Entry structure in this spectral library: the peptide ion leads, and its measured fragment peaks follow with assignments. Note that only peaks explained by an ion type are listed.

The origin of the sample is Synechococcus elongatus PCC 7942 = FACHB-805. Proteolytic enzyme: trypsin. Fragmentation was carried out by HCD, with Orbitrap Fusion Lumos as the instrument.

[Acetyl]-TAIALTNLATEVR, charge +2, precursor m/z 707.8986
[112.087, 3%] (imm R-NH3)
[116.071, 6%] (a1)
[144.066, 2%] (b1)
[155.082, 2%] (internal AT-H2O)
[157.134, 27%] (internal AI-CO)
[158.093, 6%] (y1-NH3)
[173.092, 2%] (internal AT)
[175.119, 35%] (y1)
[185.129, 22%] (internal AI)
[187.144, 2%] (internal LT-CO)
[197.092, 91%] (b2-H2O)
[197.129, 3%] (internal LT-H2O)
[200.140, 2%] (internal NL-CO)
[201.123, 2%] (internal EV-CO)
[215.103, 17%] (b2)
[215.139, 5%] (internal LT)
[216.098, 9%] (internal TN)
[228.134, 5%] (internal NL)
[229.118, 2%] (internal EV)
[231.098, 4%] (internal TE)
[256.166, 8%] (internal AIA)
[257.160, 7%] (y2-NH3)
[268.166, 3%] (internal ALT-H2O)
[274.188, 40%] (y2)
[284.124, 2%] (internal ATE-H2O)
[286.176, 6%] (internal ALT)
[299.171, 3%] (internal NLA)
[300.192, 42%] (a3)
[302.136, 2%] (internal ATE)
[310.176, 3%] (b3-H2O)
[328.187, 100%] (b3)
[330.167, 2%] (internal TEV)
[381.213, 2%] (b4-H2O)
[386.205, 2%] (y3-NH3)
[399.224, 53%] (b4)
[403.230, 7%] (y3)
[486.267, 7%] (y4-H2O)
[487.247, 3%] (y4-NH3)
[504.278, 17%] (y4)
[512.308, 4%] (b5)
[558.290, 2%] (y5-NH3)
[575.315, 28%] (y5)
[595.345, 3%] (b6-H2O)
[613.356, 3%] (b6)
[688.399, 18%] (y6)
[784.432, 2%] (y7-H2O)
[785.414, 4%] (y7-NH3)
[802.442, 36%] (y7)
[840.483, 3%] (b8)
[885.478, 6%] (y8-H2O)
[886.468, 4%] (y8-NH3)
[887.458, 2%] (y8-NH3 M+1)
[903.489, 76%] (y8)
[998.562, 6%] (y9-H2O)
[1016.574, 56%] (y9)
[1069.600, 8%] (y10-H2O)
[1070.591, 8%] (y10-NH3)
[1087.611, 80%] (y10)
[1200.695, 6%] (y11)
Probability: 99%

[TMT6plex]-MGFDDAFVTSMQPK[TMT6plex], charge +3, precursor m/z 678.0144
[120.081, 82%] (imm F)
[171.077, 4%] (internal TS-H2O)
[183.113, 5%] (internal VT-H2O)
[189.088, 3%] (internal TS)
[191.085, 4%] (internal SM-CO)
[201.124, 7%] (internal VT)
[219.080, 3%] (internal SM)
[230.171, 32%] (cleaved tag)
[237.168, 6%] (y2(2+))
[260.107, 5%] (internal MQ)
[361.212, 2%] (b1)
[376.277, 24%] (y1)
[418.233, 3%] (b2)
[473.330, 100%] (y2)
[565.302, 5%] (b3)
[583.378, 5%] (y3-H2O)
[584.361, 11%] (y3-NH3)
[601.389, 10%] (y3)
[680.331, 9%] (b4)
[732.429, 5%] (y4)
[795.356, 33%] (b5)
[819.462, 8%] (y5)
[838.397, 4%] (a6)
[866.393, 52%] (b6)
[920.509, 7%] (y6)
[985.465, 8%] (a7)
[1013.462, 36%] (b7)
[1019.578, 2%] (y7)
[1112.531, 6%] (b8)
[1282.599, 3%] (b10-H2O)
Probability: 99%

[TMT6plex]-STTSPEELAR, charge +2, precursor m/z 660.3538
[112.087, 14%] (imm R-NH3)
[157.109, 4%] (y1-H2O)
[157.134, 3%] (internal LA-CO)
[158.093, 17%] (y1-NH3)
[175.119, 100%] (y1)
[185.092, 4%] (internal SP)
[185.129, 6%] (internal LA)
[199.108, 6%] (internal PE-CO)
[215.139, 5%] (internal EL-CO)
[227.103, 16%] (internal PE)
[229.130, 23%] (y2-NH3)
[230.171, 73%] (cleaved tag)
[243.135, 3%] (internal EL)
[246.157, 10%] (y2)
[289.208, 15%] (a1)
[314.135, 3%] (internal SPE)
[317.203, 24%] (b1)
[342.215, 9%] (y3-NH3)
[356.146, 20%] (internal PEE)
[359.241, 26%] (y3)
[390.255, 8%] (a2)
[418.250, 15%] (b2)
[443.178, 3%] (internal SPEE)
[469.231, 5%] (internal PEEL)
[488.283, 23%] (y4)
[491.304, 5%] (a3)
[519.298, 19%] (b3)
[540.268, 4%] (internal PEELA)
[578.335, 7%] (a4)
[588.320, 10%] (b4-H2O)
[606.331, 53%] (b4)
[617.325, 4%] (y5)
[651.350, 23%] (prec-H2O(2+))
[697.353, 7%] (y6-NH3)
[714.379, 19%] (y6)
[801.411, 14%] (y7)
[804.431, 7%] (a6)
[832.426, 32%] (b6)
[902.458, 14%] (y8)
[933.473, 9%] (a7)
[961.469, 48%] (b7)
[1003.508, 17%] (y9)
[1074.552, 14%] (b8)
[1145.582, 11%] (b9)
Probability: 99%